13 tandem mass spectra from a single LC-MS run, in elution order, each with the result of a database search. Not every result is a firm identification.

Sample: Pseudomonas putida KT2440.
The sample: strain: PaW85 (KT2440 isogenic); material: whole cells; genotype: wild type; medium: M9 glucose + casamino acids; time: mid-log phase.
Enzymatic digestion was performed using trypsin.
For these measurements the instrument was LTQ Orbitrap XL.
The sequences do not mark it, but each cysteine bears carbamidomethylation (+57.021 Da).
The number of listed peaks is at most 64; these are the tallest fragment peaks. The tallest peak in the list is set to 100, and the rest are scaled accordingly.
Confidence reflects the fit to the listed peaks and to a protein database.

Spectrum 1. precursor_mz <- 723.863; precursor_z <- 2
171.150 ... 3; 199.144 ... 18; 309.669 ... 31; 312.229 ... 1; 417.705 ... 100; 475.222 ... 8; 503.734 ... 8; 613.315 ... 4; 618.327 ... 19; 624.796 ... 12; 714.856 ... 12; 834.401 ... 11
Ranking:
1) VVLEGN(+0.98)TDERGTR - firm
Ions assigned:
- 171.150: a2
- 199.144: b2
- 312.229: b3
- 417.705: y7^2
- 475.222: y8^2
- 503.734: y9^2
- 613.315: b6
- 618.327: y5
- 624.796: y11^2
- 714.856: parent-18^2
- 834.401: y7

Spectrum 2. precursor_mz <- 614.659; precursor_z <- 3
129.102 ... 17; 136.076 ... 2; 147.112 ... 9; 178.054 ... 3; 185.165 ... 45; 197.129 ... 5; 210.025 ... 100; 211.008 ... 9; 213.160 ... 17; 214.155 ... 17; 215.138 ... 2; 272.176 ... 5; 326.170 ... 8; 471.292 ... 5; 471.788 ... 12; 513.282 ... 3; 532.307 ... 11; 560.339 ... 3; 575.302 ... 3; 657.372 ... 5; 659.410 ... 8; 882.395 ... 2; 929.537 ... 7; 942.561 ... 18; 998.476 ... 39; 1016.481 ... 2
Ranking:
1) QITANAGDEPSVVADKVK - tentative
Ions assigned:
- 129.102: y1-18
- 147.112: y1
- 214.155: a2
- 326.170: b3-17
- 471.292: y4-18
- 471.788: y9^2
- 560.339: y5
- 659.410: y6
- 882.395: b9-18
- 942.561: y9

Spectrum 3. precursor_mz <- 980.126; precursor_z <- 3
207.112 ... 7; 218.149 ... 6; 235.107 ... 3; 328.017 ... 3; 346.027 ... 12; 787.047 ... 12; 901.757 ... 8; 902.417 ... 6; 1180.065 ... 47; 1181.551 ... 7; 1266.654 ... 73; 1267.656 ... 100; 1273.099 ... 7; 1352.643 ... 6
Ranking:
1) AYSAGEPEACKQDHCADRVSFGAVLAK with an M+1 precursor - tentative
Ions assigned:
- 207.112: a2
- 218.149: y2
- 235.107: b2
- 901.757: y25^3
- 1180.065: y21^2
- 1273.099: y23^2

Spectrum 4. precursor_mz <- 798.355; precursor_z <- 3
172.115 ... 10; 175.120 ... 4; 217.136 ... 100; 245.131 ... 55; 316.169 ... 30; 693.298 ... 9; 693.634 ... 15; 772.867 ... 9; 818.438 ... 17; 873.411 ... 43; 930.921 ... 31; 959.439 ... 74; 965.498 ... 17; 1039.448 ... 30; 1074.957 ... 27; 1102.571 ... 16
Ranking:
1) MLACGN(+0.98)GGSAGDAQHFSSELLNR - good
Ions assigned:
- 175.120: y1
- 217.136: a2
- 245.131: b2
- 316.169: b3
- 693.298: y20^3
- 693.634: y20^3 13C
- 772.867: y14^2
- 818.438: y7
- 873.411: y17^2
- 930.921: y18^2
- 959.439: y19^2
- 965.498: y8
- 1039.448: y20^2
- 1074.957: y21^2
- 1102.571: y9

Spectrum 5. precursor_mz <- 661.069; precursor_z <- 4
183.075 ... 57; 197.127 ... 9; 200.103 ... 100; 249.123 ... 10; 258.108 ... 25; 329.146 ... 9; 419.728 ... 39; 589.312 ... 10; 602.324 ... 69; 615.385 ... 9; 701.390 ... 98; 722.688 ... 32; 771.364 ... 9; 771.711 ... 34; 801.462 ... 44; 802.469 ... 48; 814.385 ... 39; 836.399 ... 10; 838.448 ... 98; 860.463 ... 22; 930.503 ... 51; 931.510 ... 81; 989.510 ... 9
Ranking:
1) AQEFTTYKDGQSAMMIHVLQGER with an M+1 precursor - good
Ions assigned:
- 183.075: b2-17
- 200.103: b2
- 249.123: internal FT
- 258.108: internal QE
- 329.146: b3
- 419.728: y7^2
- 602.324: y5
- 701.390: y6
- 771.364: y20^3
- 814.385: y21^3
- 836.399: y15^2
- 838.448: y7

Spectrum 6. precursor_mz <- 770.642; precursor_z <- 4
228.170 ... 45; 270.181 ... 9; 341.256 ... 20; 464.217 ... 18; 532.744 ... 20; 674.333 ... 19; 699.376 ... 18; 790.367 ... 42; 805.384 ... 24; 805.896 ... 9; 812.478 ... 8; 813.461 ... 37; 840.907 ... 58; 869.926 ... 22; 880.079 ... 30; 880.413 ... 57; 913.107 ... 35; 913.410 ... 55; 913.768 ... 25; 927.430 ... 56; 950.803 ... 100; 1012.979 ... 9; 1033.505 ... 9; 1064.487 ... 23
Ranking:
1) VKLVADWNKDEVAFDAVIHHGDSDQLR with an M+2 precursor - tentative
2) VKLVADWQKDDVAFDAVIHHGDSDQLR with an M+2 precursor - speculative
Ions assigned (first sequence):
- 228.170: b2
- 341.256: b3
- 464.217: y8^2
- 532.744: y9^2
- 674.333: y12^2
- 699.376: b12^2
- 790.367: y7
- 805.384: y14^2
- 812.478: b7
- 840.907: y15^2
- 880.079: y23^3
- 880.413: y23^3 13C
- 913.107: y24^3
- 927.430: y8
- 950.803: y25^3
- 1064.487: y9

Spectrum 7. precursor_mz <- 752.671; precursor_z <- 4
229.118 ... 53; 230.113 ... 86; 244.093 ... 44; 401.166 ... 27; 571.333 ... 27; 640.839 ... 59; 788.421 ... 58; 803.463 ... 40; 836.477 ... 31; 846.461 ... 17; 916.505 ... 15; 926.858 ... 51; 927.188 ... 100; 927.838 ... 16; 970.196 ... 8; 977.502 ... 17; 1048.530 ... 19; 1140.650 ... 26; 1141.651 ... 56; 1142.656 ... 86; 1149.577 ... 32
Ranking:
1) VEGDVVGAYLHGNKIGAVVVLKGGDVELAK with an M+1 precursor - tentative
Ions assigned:
- 229.118: b2
- 401.166: b4
- 788.421: y8
- 803.463: y24^3
- 836.477: y25^3
- 916.505: y9
- 926.858: y28^3
- 927.188: y28^3 13C
- 1140.650: y22^2

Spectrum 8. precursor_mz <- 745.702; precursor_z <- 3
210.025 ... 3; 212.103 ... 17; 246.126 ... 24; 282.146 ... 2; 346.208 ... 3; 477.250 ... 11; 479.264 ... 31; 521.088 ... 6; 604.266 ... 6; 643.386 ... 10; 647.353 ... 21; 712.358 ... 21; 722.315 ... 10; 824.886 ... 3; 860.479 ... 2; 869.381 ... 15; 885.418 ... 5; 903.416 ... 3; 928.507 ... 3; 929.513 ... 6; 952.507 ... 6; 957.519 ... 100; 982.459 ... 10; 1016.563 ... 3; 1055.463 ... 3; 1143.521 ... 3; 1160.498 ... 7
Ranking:
1) VNGAFDPTTMGSVPNVGLMAQK with an M+1 precursor - good
Ions assigned:
- 212.103: internal PN
- 346.208: y3
- 477.250: y4
- 479.264: y9^2
- 604.266: b6
- 647.353: y6
- 885.418: b9-18
- 903.416: b9
- 957.519: y9
- 1160.498: b12-18

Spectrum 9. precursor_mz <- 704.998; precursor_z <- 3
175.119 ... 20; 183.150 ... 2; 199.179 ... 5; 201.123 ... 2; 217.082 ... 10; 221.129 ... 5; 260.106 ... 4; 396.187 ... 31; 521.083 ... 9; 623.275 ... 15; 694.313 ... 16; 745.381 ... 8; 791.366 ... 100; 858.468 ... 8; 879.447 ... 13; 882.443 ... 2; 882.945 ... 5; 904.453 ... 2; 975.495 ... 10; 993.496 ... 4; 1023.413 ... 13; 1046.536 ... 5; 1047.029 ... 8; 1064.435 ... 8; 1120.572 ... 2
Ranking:
1) MDYELQEGGIALPAGFEDR with an M+2 precursor - good
Ions assigned:
- 175.119: y1
- 396.187: y7^2
- 623.275: y5
- 694.313: y6
- 791.366: y7
- 904.453: y8
- 975.495: y9
- 1023.413: b9

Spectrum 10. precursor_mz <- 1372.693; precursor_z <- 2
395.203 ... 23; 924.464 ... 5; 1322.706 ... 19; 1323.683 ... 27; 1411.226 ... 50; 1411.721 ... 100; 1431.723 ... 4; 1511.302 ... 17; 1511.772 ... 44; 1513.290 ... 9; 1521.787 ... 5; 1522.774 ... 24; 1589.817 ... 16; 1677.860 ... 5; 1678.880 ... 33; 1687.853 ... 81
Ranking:
1) CEIQVSYAIGVAQPTSISIN(+0.98)TFGTGK with an M+2 precursor - speculative
2) CEIQVSYAIGVAQPTSISINTFGTGK with an M+3 precursor - speculative
3) CEIQVSYAIGVAQ(+0.98)PTSISINTFGTGK with an M+2 precursor - speculative
Ions assigned (first sequence):
- 1323.683: y13
- 1522.774: y15
- 1678.880: y17

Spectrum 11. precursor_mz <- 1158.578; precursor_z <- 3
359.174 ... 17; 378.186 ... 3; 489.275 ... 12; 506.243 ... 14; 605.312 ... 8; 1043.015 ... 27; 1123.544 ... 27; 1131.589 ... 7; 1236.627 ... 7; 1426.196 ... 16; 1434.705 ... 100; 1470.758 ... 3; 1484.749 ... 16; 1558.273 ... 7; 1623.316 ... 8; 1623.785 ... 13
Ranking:
1) VQMFVPPLNRDYVSLNESFISNNYGVSINR with an M+1 precursor - tentative
2) VQMFVPPLNRDYVSLN(+0.98)ESFISNNYGVSINR - speculative
3) VQMFVPPLN(+0.98)RDYVSLNESFISNNYGVSINR - speculative
Ions assigned (first sequence):
- 359.174: b3
- 378.186: internal MFV
- 489.275: y4
- 506.243: b4
- 605.312: b5
- 1123.544: y10
- 1236.627: y11
- 1426.196: y25-17^2
- 1434.705: y25^2
- 1470.758: y13
- 1623.316: y28^2

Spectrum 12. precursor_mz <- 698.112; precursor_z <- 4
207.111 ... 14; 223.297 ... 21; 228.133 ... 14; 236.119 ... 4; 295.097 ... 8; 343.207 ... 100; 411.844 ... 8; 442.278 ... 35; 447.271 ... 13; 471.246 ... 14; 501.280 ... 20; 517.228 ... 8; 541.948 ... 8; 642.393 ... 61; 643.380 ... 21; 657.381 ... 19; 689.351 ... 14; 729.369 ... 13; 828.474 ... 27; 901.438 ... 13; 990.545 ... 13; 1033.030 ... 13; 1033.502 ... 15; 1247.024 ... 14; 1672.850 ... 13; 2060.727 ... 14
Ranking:
1) GILLDTYVPGVPGGTGEAFDWSLVPAR with an M+2 precursor - tentative
Ions assigned:
- 343.207: y3
- 442.278: y4
- 642.393: y6
- 828.474: y7

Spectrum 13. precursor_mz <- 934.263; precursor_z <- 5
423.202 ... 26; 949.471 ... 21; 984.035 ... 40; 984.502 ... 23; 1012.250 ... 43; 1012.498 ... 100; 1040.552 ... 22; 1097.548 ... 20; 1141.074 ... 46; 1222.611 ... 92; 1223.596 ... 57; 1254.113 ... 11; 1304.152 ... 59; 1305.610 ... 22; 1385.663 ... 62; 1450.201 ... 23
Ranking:
1) FQFAGGDYKLTPDLTLQYYYSNLEDFYKQHFLGATHVFK with an M+2 precursor - tentative
Ions assigned:
- 423.202: b3
- 1040.552: y17^2
- 1097.548: y18^2
- 1141.074: y19^2
- 1222.611: y20^2
- 1304.152: y21^2
- 1385.663: y22^2